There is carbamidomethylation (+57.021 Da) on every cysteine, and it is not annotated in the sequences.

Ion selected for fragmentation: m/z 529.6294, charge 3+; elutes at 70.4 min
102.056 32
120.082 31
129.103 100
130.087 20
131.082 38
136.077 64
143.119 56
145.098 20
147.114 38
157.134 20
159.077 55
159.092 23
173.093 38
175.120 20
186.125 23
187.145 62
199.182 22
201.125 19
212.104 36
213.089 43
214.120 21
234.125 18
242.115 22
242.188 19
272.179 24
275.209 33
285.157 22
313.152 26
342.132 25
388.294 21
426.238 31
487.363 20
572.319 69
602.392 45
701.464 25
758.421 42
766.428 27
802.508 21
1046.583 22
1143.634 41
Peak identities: 147.114 -> y1 +K, 275.209 -> y2 +K, 388.294 -> y3 +L, 487.363 -> y4 +V, 602.392 -> y5 +D, 701.464 -> y6 +V, 802.508 -> y7 +T, 1046.583 -> y9 +DE, 1143.634 -> y10 +P, 572.319 -> y10^2+, 159.077 -> b2 +TG, 129.103 -> y1-H2O, 130.087 -> y1-NH3, 242.115 -> b3-H2O, 313.152 -> b4-H2O, 426.238 -> b5-H2O, 131.082 -> a2, 342.132 -> int. PDE, 102.056 -> imm. E
Ranked matches:
1. TGTALPDETVDVLKK (confidence 0.99)
PTMs: none; Molecular formula: C69H119N17O25; Theoretical neutral mass: 1585.8563 Da; Explained intensity: 51%; Bond coverage: 10 of 14; Precursor neutral mass: 1585.866 Da; Order taken from the database: T1-G2, T3-L5, D7-E8

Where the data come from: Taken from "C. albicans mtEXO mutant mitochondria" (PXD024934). Source organism: Candida albicans. The protease here was trypsin. Spectra were acquired by HCD fragmentation; the instrument was LTQ Orbitrap Elite.